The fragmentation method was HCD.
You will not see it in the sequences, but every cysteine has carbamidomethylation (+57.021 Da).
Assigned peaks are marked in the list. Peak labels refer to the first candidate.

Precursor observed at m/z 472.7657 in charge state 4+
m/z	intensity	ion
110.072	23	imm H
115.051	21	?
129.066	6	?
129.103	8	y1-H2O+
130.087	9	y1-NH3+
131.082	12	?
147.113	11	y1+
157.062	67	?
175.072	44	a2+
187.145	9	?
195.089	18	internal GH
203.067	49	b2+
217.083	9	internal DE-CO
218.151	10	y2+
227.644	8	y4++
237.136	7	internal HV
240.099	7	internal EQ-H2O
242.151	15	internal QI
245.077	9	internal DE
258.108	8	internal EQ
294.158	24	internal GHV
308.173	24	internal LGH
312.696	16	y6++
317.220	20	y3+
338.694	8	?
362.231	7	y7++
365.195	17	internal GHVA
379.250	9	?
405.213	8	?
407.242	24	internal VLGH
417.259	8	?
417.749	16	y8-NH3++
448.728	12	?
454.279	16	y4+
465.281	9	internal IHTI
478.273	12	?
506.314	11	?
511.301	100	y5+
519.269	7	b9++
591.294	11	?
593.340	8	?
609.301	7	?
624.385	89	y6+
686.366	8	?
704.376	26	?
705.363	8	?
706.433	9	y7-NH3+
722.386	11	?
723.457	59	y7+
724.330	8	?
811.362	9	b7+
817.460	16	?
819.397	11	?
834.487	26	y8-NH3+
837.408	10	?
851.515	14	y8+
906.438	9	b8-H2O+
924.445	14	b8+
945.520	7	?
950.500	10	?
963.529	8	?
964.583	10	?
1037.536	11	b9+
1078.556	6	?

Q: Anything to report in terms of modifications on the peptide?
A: No, there is none to report.

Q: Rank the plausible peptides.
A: SDEQIHTILQVLGHVAK, 0.99

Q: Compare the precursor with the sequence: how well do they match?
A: The error is +6.5 ppm relative to the theoretical m/z of 472.7626.

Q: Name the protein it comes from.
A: E3 ubiquitin-protein ligase RNF25 (RNF25, Q96BH1), residues 90 to 106.